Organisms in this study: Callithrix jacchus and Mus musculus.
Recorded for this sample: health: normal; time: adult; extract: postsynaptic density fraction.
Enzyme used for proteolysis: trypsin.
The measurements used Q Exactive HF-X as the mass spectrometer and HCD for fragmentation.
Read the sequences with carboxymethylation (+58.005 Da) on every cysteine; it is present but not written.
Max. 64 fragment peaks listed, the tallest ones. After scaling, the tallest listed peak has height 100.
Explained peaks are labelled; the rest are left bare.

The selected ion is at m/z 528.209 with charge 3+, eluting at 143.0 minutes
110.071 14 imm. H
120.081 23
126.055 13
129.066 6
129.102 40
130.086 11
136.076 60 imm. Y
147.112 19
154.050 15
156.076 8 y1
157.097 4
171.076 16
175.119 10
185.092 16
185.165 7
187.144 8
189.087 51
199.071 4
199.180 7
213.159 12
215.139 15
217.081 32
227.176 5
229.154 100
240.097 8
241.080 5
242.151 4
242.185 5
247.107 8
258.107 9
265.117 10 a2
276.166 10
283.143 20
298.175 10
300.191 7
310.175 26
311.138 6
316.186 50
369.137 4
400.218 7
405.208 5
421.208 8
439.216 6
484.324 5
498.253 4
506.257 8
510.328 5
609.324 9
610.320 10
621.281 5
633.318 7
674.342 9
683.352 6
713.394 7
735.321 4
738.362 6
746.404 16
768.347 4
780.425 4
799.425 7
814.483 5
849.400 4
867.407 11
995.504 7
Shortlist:
  EYYSEADASHCIH (prob. 30%)
  something unlisted (prob. 70%)